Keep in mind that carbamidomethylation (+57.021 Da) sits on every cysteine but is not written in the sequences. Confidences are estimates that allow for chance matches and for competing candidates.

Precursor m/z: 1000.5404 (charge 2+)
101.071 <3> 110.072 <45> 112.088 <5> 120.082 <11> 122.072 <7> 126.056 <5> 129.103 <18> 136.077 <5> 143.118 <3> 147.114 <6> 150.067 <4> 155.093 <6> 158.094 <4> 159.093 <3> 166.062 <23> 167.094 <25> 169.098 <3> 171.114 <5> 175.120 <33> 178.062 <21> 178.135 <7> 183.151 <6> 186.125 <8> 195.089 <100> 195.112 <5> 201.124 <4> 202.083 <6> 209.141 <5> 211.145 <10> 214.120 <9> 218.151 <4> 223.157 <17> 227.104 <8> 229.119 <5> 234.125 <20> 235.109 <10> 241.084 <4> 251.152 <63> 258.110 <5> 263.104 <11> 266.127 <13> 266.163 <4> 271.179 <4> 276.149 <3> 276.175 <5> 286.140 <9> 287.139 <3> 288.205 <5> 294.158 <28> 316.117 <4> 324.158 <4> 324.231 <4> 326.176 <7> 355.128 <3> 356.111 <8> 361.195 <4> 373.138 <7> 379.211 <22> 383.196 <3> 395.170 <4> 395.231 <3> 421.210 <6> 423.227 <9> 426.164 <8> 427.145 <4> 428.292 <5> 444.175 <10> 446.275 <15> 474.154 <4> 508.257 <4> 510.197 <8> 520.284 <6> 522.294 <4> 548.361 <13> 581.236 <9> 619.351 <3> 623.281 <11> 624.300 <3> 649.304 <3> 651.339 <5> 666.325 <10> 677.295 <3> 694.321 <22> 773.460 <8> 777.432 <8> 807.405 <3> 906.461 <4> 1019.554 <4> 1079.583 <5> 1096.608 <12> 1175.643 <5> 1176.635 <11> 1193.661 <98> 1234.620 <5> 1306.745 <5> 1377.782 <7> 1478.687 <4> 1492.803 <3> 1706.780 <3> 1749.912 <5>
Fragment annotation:
  175.12 y1 +R
  288.21 y2 +L
  446.28 y4 +SA
  773.46 y7 +VVE
  1096.61 y10 +PPE
  1193.66 y11 +P
  1306.75 y12 +I
  1377.78 y13 +A
  1492.80 y14 +D
  1749.91 y16 +QE
  251.15 b2 +LH
  379.21 b3 +Q
  508.26 b4 +E
  623.28 b5 +D
  694.32 b6 +A
  807.41 b7 +I
  158.09 y1-17
  271.18 y2-17
  1079.58 y10-17
  1175.64 y11-18
  1176.64 y11-17
  677.30 b6-17
  223.16 a2
  666.33 a6
  316.12 internal-EDA
  324.16 internal-PPE
  326.18 internal-PEV
  355.13 internal-QED-18
  373.14 internal-QED
  395.17 internal-HQE
  421.21 internal-PPPE
  423.23 internal-PPEV
  444.18 internal-QEDA
  510.20 internal-HQED
  522.29 internal-PPEVV
  619.35 internal-PPPEVV
  651.34 internal-PPEVVE
  101.07 Imm-Q
  110.07 Imm-H
  112.09 Imm-R-17
Likeliest peptide: LHQEDAIPPPEVVESALR 99%
Modifications: none
Elemental formula: C88H142N24O29
Calculated mass: 1999.0375 Da
Mass error: +14.4 ppm
Share of listed intensity explained: 48%
Order not fixed by the main ion series: L1-H2, P9-E11, V12-E14, S15-A16

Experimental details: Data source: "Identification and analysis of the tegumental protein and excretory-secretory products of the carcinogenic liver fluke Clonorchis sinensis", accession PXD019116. Species listed for the study: Rattus norvegicus and Clonorchis sinensis. Proteolysis: trypsin. The measurements were made on LTQ Orbitrap Elite.